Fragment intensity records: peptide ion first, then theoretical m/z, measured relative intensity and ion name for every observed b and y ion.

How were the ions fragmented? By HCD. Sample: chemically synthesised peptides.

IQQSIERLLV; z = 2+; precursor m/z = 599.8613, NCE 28
957.573 <100> "y8"
242.150 <49> "b2"
829.514 <43> "y7"
484.780 <21> "b8(2+)"
428.238 <18> "b7(2+)"
968.552 <17> "b8"
629.398 <16> "y5"
742.482 <11> "y6"
370.208 <9> "b3"
231.170 <6> "y2"
500.355 <6> "y4"
855.468 <6> "b7"
541.322 <5> "b9(2+)"
543.319 <5> "y9(2+)"
1085.631 <4> "y9"
457.241 <3> "b4"
479.290 <3> "y8(2+)"
1081.636 <3> "b9"
118.086 <2> "y1"
570.325 <1> "b5"

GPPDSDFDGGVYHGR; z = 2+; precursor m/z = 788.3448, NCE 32
1421.608 <100> "y13"
155.081 <51> "b2"
745.374 <50> "y7"
759.834 <34> "y14(2+)"
1007.469 <31> "y9"
1209.528 <28> "y11"
860.401 <21> "y8"
1324.555 <20> "y12"
232.140 <15> "y2"
532.263 <15> "y4"
711.308 <15> "y13(2+)"
1122.496 <15> "y10"
369.199 <13> "y3"
252.134 <6> "b3"
367.161 <6> "b4"
569.220 <6> "b6"
175.119 <5> "y1"
605.268 <5> "y11(2+)"
688.353 <5> "y6"
831.316 <5> "b8"
454.193 <4> "b5"
1344.549 <4> "b13"
631.331 <3> "y5"
716.289 <3> "b7"
504.238 <2> "y9(2+)"
662.781 <2> "y12(2+)"
1044.427 <2> "b11"

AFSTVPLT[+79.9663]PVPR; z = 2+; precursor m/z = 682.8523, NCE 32
859.444 <100> "y7"
468.293 <58> "y4"
430.225 <30> "y7(2+)"
219.113 <27> "b2"
272.172 <23> "y2"
1146.592 <10> "y10"
306.145 <7> "b3"
958.512 <6> "y8"
407.193 <5> "b4"
1059.560 <5> "y9"
175.119 <4> "y1"
479.760 <4> "y8(2+)"
506.261 <4> "b5"
649.307 <4> "y5"

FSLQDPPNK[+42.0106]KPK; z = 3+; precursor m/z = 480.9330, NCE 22
425.761 <100> "y7(2+)"
603.846 <38> "y10(2+)"
647.362 <33> "y11(2+)"
591.277 <18> "b5"
235.108 <11> "b2"
547.304 <9> "y9(2+)"
850.515 <7> "y7"
483.274 <5> "y8(2+)"
244.166 <2> "y2"
377.235 <2> "y6(2+)"
476.250 <2> "b4"
753.462 <2> "y6"
656.409 <1> "y5"
965.541 <1> "y8"

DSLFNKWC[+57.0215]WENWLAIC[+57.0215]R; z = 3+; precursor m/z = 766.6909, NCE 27
519.271 <100> "y4"
632.355 <85> "y5"
932.477 <40> "y7"
448.234 <29> "y3"
818.434 <28> "y6"
833.859 <22> "b12(2+)"
991.961 <20> "y14(2+)"
1051.467 <19> "b8"
335.150 <18> "y2"
175.119 <16> "y1"
918.427 <16> "y13(2+)"
1061.520 <15> "y8"
316.150 <13> "b3"
891.436 <11> "b7"
1480.631 <10> "b11"
203.066 <9> "b2"
1237.546 <8> "b9"
1247.599 <8> "y9"
740.819 <6> "b11(2+)"
861.406 <6> "y12(2+)"
683.798 <5> "b10(2+)"
1048.503 <5> "y15(2+)"
1366.589 <5> "b10"
409.721 <4> "y6(2+)"
463.219 <4> "b4"
1407.630 <4> "y10"
1593.709 <4> "y11"
705.357 <3> "b6"
466.742 <2> "y7(2+)"
526.237 <2> "b8(2+)"
577.262 <2> "b5"
624.303 <2> "y9(2+)"
704.318 <2> "y10(2+)"
797.358 <2> "y11(2+)"
619.277 <1> "b9(2+)"
1666.711 <1> "b12"

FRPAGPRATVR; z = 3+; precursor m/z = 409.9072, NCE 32
462.772 <100> "y9(2+)"
175.119 <21> "y1"
529.288 <20> "b5"
446.272 <16> "y4"
304.177 <13> "b2"
477.767 <11> "b9(2+)"
414.246 <8> "y8(2+)"
375.235 <7> "y3"
527.301 <7> "b10(2+)"
378.727 <5> "y7(2+)"
391.725 <5> "b7(2+)"
472.267 <4> "b4"
274.187 <3> "y2"
265.148 <2> "b5(2+)"
427.243 <2> "b8(2+)"
350.217 <1> "y6(2+)"

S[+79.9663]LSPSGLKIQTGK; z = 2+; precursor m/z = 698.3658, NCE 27
514.809 <100> "y10(2+)"
558.325 <52> "y11(2+)"
1028.610 <45> "y10"
614.867 <13> "y12(2+)"
305.182 <12> "y3"
368.122 <12> "b3"
281.090 <11> "b2"
674.420 <9> "y6"
204.134 <7> "y2"
433.241 <7> "y4"
546.325 <7> "y5"
844.525 <7> "y8"
931.557 <6> "y9"
147.113 <5> "y1"
1091.550 <4> "b10"
787.504 <3> "y7"
1115.642 <3> "y11"
466.282 <2> "y9(2+)"
963.491 <2> "b9"
722.312 <1> "b7"
1192.597 <1> "b11"

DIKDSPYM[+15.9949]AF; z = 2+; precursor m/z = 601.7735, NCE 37
166.086 <100> "y1"
819.388 <38> "b7"
559.272 <34> "b5"
237.123 <33> "y2"
656.325 <17> "b6"
472.240 <12> "b4"
229.118 <9> "b2"
384.159 <8> "y3"
328.666 <7> "b6(2+)"
974.429 <6> "y8"
357.213 <3> "b3"

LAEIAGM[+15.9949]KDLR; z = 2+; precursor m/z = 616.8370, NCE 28
288.203 <100> "y2"
945.471 <53> "b9"
314.171 <44> "b3"
806.419 <44> "y7"
735.382 <31> "y6"
524.776 <28> "y9(2+)"
185.128 <25> "b2"
560.295 <22> "y10(2+)"
460.255 <17> "y8(2+)"
919.503 <17> "y8"
1048.546 <11> "y9"
427.255 <8> "b4"
175.119 <6> "y1"
403.713 <6> "y7(2+)"
498.292 <6> "b5"
403.230 <3> "y3"
531.325 <3> "y4"
678.360 <3> "y5"

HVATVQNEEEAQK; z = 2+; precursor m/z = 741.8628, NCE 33
237.135 <100> "b2"
1246.591 <88> "y11"
733.336 <22> "y6"
1175.554 <20> "y10"
147.113 <18> "y1"
308.172 <16> "b3"
847.379 <15> "y7"
975.438 <14> "y8"
1208.554 <14> "b11"
1345.659 <14> "y12"
1074.506 <13> "y9"
475.251 <10> "y4"
636.346 <9> "b6"
275.171 <8> "y2"
346.208 <8> "y3"
508.288 <8> "b5"
604.294 <8> "y5"
504.741 <7> "b9(2+)"
1137.517 <7> "b10"
409.219 <6> "b4"
1008.474 <6> "b9"
750.389 <5> "b7"

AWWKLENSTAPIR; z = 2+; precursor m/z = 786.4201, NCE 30
1000.542 <100> "y9"
887.458 <64> "y8"
657.862 <59> "y11(2+)"
1128.637 <45> "y10"
258.124 <43> "b2"
564.822 <37> "y10(2+)"
758.416 <33> "y7"
1314.716 <22> "y11"
385.256 <18> "y3"
685.382 <17> "b5"
750.902 <16> "y12(2+)"
644.373 <15> "y6"
444.203 <13> "b3"
175.119 <11> "y1"
456.293 <10> "y4"
557.341 <8> "y5"
814.425 <7> "b6"
572.298 <3> "b4"

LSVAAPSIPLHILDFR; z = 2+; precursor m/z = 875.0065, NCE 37
1307.747 <100> "y11"
322.187 <82> "y2"
1010.578 <75> "y8"
201.123 <18> "b2"
1378.784 <16> "y12"
800.441 <13> "y6"
1449.821 <12> "y13"
300.192 <11> "b3"
175.119 <9> "y1"
663.382 <9> "y5"
1210.694 <9> "y10"
371.229 <8> "b4"
505.793 <7> "y8(2+)"
550.298 <7> "y4"
1123.662 <5> "y9"
913.525 <4> "y7"
437.214 <3> "y3"
654.377 <3> "y11(2+)"
442.266 <1> "b5"